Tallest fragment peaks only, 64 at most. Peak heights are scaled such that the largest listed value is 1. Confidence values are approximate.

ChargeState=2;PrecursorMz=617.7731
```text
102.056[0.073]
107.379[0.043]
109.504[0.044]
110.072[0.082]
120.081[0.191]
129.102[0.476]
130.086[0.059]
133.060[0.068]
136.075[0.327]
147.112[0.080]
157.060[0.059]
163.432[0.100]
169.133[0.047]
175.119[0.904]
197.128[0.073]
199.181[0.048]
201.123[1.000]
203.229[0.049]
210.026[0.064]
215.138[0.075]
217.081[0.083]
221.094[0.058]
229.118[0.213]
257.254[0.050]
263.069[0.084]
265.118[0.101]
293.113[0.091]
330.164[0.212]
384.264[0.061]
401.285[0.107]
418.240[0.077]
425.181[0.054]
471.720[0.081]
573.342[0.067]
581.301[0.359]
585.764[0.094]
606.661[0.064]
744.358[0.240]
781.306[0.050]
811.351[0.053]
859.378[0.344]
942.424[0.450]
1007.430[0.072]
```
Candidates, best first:
1. DIM[+15.9949]DYYKDR, probability 0.99
PTMs: oxidation on M3; Chemical formula: C53H79N13O19S; Monoisotopic mass: 1233.5336 Da; Precursor mass error: -1.6 ppm; Share of listed intensity explained: 58%; Bonds covered: 6 of 8; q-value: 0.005; Precursor neutral mass: 1233.532 Da
What each peak is: 201.123: a2, 175.119: y1, 942.424: y7-CH4SO, 581.301: y4, 859.378: y6, 136.075: immonium Y, 744.358: y5, 229.118: b2, 263.069: internal M[+15.9949]D, 418.240: y3

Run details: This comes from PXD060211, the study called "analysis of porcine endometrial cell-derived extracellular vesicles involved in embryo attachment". Sample: Sus scrofa domesticus. Sample conditions: strain: primary endometrial cells; material: extracellular vesicles from cell culture medium; medium: DMEM without fetal bovine serum. The sample was digested using trypsin. MS/MS acquired on Q Exactive.